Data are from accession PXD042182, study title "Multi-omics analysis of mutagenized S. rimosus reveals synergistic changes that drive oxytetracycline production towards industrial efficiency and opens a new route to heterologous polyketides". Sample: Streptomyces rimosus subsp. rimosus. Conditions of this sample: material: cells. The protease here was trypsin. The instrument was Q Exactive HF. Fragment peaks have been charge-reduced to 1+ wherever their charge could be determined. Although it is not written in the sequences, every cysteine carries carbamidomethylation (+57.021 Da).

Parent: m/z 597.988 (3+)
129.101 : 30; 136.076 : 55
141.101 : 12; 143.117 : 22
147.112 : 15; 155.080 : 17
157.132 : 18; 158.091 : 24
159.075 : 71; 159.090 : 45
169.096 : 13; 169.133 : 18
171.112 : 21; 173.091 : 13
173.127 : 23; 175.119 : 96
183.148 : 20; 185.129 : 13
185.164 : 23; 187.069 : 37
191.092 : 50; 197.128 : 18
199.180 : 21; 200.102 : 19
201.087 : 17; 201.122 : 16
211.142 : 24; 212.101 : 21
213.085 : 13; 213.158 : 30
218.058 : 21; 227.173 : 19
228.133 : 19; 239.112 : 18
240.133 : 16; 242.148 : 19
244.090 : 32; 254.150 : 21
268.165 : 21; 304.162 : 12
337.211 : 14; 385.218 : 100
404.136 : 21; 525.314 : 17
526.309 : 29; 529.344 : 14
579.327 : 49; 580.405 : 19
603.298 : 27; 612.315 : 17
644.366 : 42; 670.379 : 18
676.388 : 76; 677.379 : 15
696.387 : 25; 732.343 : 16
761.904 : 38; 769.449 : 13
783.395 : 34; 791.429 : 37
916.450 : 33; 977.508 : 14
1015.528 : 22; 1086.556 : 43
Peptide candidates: {"DAGLLVHAVALENWQR": "99%"}
Chemical formula: C80H126N24O23 | Monoisotopic mass: 1790.9428 Da | Bond coverage: 9 of 15 | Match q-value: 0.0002 | Protein: NAD(+) diphosphatase (nudC, A0ABY3YZA8) | Protein positions: 124-139 | Species: Streptomyces rimosus
Fragment assignments:
129.101 : 30 (unknown); 136.076 : 55 (unknown)
141.101 : 12 (unknown); 143.117 : 22 (unknown)
147.112 : 15 (unknown); 155.080 : 17 (unknown)
157.132 : 18 (unknown); 158.091 : 24 (y1-NH3)
159.075 : 71 (a2); 159.090 : 45 (W immonium)
169.096 : 13 (unknown); 169.133 : 18 (unknown)
171.112 : 21 (unknown); 173.091 : 13 (unknown)
173.127 : 23 (unknown); 175.119 : 96 (y1)
183.148 : 20 (unknown); 185.129 : 13 (unknown)
185.164 : 23 (unknown); 187.069 : 37 (b2)
191.092 : 50 (unknown); 197.128 : 18 (unknown)
199.180 : 21 (unknown); 200.102 : 19 (unknown)
201.087 : 17 (unknown); 201.122 : 16 (unknown)
211.142 : 24 (unknown); 212.101 : 21 (unknown)
213.085 : 13 (unknown); 213.158 : 30 (unknown)
218.058 : 21 (unknown); 227.173 : 19 (unknown)
228.133 : 19 (unknown); 239.112 : 18 (unknown)
240.133 : 16 (unknown); 242.148 : 19 (int AGL)
244.090 : 32 (b3); 254.150 : 21 (unknown)
268.165 : 21 (unknown); 304.162 : 12 (unknown)
337.211 : 14 (unknown); 385.218 : 100 (unknown)
404.136 : 21 (unknown); 525.314 : 17 (unknown)
526.309 : 29 (unknown); 529.344 : 14 (unknown)
579.327 : 49 (unknown); 580.405 : 19 (unknown)
603.298 : 27 (y4); 612.315 : 17 (y10 2+)
644.366 : 42 (unknown); 670.379 : 18 (unknown)
676.388 : 76 (unknown); 677.379 : 15 (unknown)
696.387 : 25 (unknown); 732.343 : 16 (y5)
761.904 : 38 (unknown); 769.449 : 13 (unknown)
783.395 : 34 (unknown); 791.429 : 37 (unknown)
916.450 : 33 (y7); 977.508 : 14 (unknown)
1015.528 : 22 (y8); 1086.556 : 43 (y9)